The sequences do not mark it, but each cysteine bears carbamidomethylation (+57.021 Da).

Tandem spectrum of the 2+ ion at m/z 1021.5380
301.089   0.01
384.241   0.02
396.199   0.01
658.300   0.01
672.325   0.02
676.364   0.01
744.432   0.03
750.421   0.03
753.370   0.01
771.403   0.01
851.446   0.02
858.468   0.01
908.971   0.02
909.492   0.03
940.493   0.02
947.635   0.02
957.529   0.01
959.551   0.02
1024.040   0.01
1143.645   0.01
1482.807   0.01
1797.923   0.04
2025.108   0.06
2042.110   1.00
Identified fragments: 672.33 -> b6, 744.43 -> y7, 750.42 -> y14^2+, 753.37 -> b7-18, 771.40 -> b7, 851.45 -> y16^2+, 858.47 -> y8, 940.49 -> y9-17, 957.53 -> y9, 1143.65 -> y11, 1482.81 -> y14-17, 1797.92 -> y17-18
Assignment: IINSDEVQSVVNPIKDGSK (90%)
Modified residues: none
Formula: C87H148N24O32
Monoisotopic mass: 2041.0691 Da
Mass error: -3.8 ppm
Share of listed intensity explained: 16%
Observed mass: 2041.061 Da
Residues whose order the peaks leave open: I1-N3, S4-D5, S9-V10, P13-K19

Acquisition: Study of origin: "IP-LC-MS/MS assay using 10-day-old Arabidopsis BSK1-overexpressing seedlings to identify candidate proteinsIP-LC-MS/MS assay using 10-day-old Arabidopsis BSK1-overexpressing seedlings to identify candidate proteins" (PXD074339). This one is from Arabidopsis thaliana. Conditions of this sample: material: seedlings; time: 10 days; extract: anti-GFP immunoprecipitation. Digested with trypsin. Mass spectrometer timsTOF Pro, fragmentation CID.